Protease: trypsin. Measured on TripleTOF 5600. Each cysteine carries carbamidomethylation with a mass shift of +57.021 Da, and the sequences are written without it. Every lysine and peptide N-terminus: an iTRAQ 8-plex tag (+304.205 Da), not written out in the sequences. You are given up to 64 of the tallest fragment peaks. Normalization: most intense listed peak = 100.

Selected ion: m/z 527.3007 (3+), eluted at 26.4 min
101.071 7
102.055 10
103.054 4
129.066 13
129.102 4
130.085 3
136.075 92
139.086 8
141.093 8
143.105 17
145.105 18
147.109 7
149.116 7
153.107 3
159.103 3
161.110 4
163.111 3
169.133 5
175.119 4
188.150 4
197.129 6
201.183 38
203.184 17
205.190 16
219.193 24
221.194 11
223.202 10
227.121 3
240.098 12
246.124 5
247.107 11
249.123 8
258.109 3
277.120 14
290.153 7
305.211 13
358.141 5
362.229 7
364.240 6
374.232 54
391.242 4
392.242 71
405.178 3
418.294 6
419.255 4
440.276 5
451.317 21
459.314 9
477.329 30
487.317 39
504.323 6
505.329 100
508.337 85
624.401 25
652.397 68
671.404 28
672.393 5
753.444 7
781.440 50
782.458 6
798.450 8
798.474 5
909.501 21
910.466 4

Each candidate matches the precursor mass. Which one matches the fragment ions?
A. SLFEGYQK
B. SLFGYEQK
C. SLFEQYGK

C, sequence SLFEQYGK. The b and y ion matches total 5 for A, 4 for B and 8 for C.

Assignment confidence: near certain
Peaks accounted for:
m/z 101.071: Q immonium
m/z 102.055: E immonium
m/z 136.075: Y immonium
m/z 240.098: internal EQ-H2O
m/z 249.123: internal FE-CO
m/z 258.109: internal EQ
m/z 277.120: internal FE
m/z 305.211: cleaved tag
m/z 392.242: b1
m/z 405.178: internal FEQ
m/z 451.317: y1
m/z 477.329: a2
m/z 487.317: b2-H2O
m/z 505.329: b2
m/z 508.337: y2
m/z 624.401: a3
m/z 652.397: b3
m/z 671.404: y3
m/z 753.444: a4
m/z 781.440: b4
m/z 909.501: b5